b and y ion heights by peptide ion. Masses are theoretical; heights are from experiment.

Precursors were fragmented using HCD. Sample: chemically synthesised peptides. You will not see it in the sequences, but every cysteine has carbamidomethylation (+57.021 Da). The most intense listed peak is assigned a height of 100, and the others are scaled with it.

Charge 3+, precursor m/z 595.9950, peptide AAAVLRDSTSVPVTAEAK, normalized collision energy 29
715.398 | 100 "y7"
358.203 | 50 "y7++"
822.452 | 29 "y16++"
1071.579 | 26 "b11"
972.511 | 23 "b10"
519.277 | 19 "y5"
737.399 | 12 "y14++"
786.933 | 10 "y15++"
143.081 | 9 "b2"
618.346 | 8 "y6"
214.119 | 8 "b3"
218.150 | 7 "y2"
901.499 | 5 "y9"
885.479 | 4 "b9"
313.187 | 3 "b4"
418.230 | 3 "y4"
697.399 | 3 "b7"
814.467 | 3 "y8"
784.431 | 3 "b8"
680.857 | 2 "y13++"
349.203 | 2 "b7++"
857.970 | 2 "y17++"
347.193 | 2 "y3"
407.737 | 2 "y8++"
392.719 | 1 "b8++"
147.113 | 1 "y1"
486.759 | 1 "b10++"
582.372 | 1 "b6"
443.243 | 1 "b9++"
426.271 | 1 "b5"
1204.606 | 1 "y12"
1002.547 | 1 "y10"

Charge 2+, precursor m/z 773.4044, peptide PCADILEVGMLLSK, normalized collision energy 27
989.570 | 100 "y9"
258.091 | 83 "b2"
1288.718 | 74 "y12"
444.155 | 73 "b4"
876.486 | 64 "y8"
648.375 | 57 "y6"
557.239 | 52 "b5"
747.443 | 43 "y7"
329.128 | 40 "b3"
1217.681 | 39 "y11"
234.145 | 34 "y2"
670.323 | 31 "b6"
1102.654 | 31 "y10"
799.365 | 27 "b7"
347.229 | 23 "y3"
898.434 | 21 "b8"
1448.749 | 16 "y13"
1199.580 | 15 "b11"
460.313 | 14 "y4"
955.455 | 11 "b9"
1086.496 | 11 "b10"
724.878 | 11 "y13++"
591.353 | 8 "y5"
147.113 | 8 "y1"
1312.664 | 7 "b12"
1399.696 | 1 "b13"

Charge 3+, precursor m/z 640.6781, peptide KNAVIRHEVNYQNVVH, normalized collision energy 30
156.077 | 100 "y1"
783.910 | 39 "b13++"
896.466 | 26 "y15++"
833.445 | 24 "b14++"
882.979 | 19 "b15++"
839.445 | 13 "y14++"
255.145 | 12 "y2"
662.860 | 11 "b11++"
726.889 | 10 "b12++"
803.926 | 6 "y13++"
754.392 | 4 "y12++"
524.307 | 3 "b9++"
581.328 | 3 "b10++"
873.421 | 3 "y7"
474.772 | 3 "b8++"
468.257 | 3 "y4"
972.490 | 3 "y8"
243.145 | 2 "b2"

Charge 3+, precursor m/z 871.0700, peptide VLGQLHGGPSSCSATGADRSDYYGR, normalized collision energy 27
982.414 | 100 "y19++"
1050.943 | 63 "y20++"
648.383 | 34 "b6"
558.267 | 33 "y4"
398.240 | 27 "b4"
458.717 | 21 "y7++"
953.903 | 19 "y18++"
511.324 | 17 "b5"
925.392 | 17 "y17++"
213.160 | 16 "b2"
1027.471 | 15 "b21++"
1107.485 | 13 "y21++"
705.404 | 12 "b7"
762.426 | 10 "b8"
1109.003 | 9 "b22++"
1200.025 | 9 "y23++"
789.834 | 4 "y14++"

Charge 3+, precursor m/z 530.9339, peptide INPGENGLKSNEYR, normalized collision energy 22
682.334 | 100 "y12++"
228.134 | 20 "b2"
739.355 | 6 "y13++"
633.807 | 2 "y11++"
338.182 | 1 "y2"
540.775 | 1 "y9++"
605.297 | 1 "y10++"
668.300 | 1 "y5"
483.754 | 1 "y8++"
175.119 | 1 "y1"
398.701 | 1 "y6++"
627.310 | 1 "b12++"
796.395 | 1 "y6"
467.225 | 1 "y3"
325.187 | 1 "b3"
581.268 | 1 "y4"
382.208 | 1 "b4"
511.251 | 1 "b5"

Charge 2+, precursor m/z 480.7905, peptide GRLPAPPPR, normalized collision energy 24
634.367 | 100 "y6"
747.451 | 77 "y7"
495.304 | 56 "b5"
214.130 | 44 "b2"
466.277 | 41 "y4"
327.214 | 36 "b3"
175.119 | 30 "y1"
317.687 | 27 "y6++"
345.208 | 26 "b7++"
592.357 | 21 "b6"
296.682 | 19 "b6++"
786.462 | 10 "b8"